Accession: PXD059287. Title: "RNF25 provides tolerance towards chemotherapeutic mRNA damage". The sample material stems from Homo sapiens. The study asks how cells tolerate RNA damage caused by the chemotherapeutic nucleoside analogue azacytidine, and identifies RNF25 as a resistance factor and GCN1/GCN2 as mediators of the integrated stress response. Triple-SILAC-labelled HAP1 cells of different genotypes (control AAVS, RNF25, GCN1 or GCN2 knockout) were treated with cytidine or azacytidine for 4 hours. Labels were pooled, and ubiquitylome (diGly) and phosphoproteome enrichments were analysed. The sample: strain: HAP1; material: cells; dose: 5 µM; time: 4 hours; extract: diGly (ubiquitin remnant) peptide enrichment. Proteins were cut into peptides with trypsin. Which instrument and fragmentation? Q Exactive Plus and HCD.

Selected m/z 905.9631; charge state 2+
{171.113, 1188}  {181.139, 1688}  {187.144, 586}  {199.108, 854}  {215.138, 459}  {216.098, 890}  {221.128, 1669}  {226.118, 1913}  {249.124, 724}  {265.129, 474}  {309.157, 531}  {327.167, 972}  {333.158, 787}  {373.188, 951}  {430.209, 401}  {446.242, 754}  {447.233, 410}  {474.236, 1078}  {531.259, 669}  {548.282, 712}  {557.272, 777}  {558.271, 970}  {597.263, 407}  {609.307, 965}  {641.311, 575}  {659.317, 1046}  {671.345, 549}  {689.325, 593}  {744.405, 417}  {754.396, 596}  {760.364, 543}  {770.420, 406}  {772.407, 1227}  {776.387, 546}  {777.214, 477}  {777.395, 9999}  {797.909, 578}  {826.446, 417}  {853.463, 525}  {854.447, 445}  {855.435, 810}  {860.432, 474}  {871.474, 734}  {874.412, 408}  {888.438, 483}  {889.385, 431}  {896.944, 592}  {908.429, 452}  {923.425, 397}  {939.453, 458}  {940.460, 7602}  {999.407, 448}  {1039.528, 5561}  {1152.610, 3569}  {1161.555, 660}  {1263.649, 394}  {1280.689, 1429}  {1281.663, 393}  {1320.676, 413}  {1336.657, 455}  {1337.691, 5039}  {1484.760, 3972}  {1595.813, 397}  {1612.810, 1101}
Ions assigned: {"171.113": "a_2+", "181.139": "y_1+", "199.108": "b_2+", "226.118": "PQ internal", "309.157": "b_3-H2O+", "327.167": "b_3+", "333.158": "QFG internal", "373.188": "PQF internal", "430.209": "PQFG internal", "446.242": "a_4+", "474.236": "b_4+", "531.259": "b_5+", "558.271": "PQFGQ internal", "609.307": "y_6+", "641.311": "b_6-H2O+", "659.317": "b_6+", "744.405": "a_7+", "754.396": "b_7-H2O+", "760.364": "y_8-NH3+", "772.407": "b_7+", "777.395": "y_8+", "797.909": "y_15-H2O++", "853.463": "b_8-H2O+", "854.447": "b_8-NH3+", "855.435": "y_16++", "871.474": "b_8+", "923.425": "y_9-NH3+", "940.460": "y_9+", "1039.528": "y_10+", "1152.610": "y_11+", "1263.649": "y_12-NH3+", "1320.676": "y_13-NH3+", "1337.691": "y_13+", "1484.760": "y_14+", "1612.810": "y_15+"}
Match: TPQFGQLVYPAGGAQDR[+6.0201]
Chance of being right: 0.99
Runners-up: none
Elemental formula: C74[13C]6H121N23O25; Precursor mass error: +0.6 ppm; Cleavages seen: 11 of 16; From protein: TATA box-binding protein-associated factor RNA polymerase I subunit C (TAF1C, Q15572); Location: 223-239; Neutral mass: 1809.912 Da; Stretches of unproven order: P10-A11, G12-D16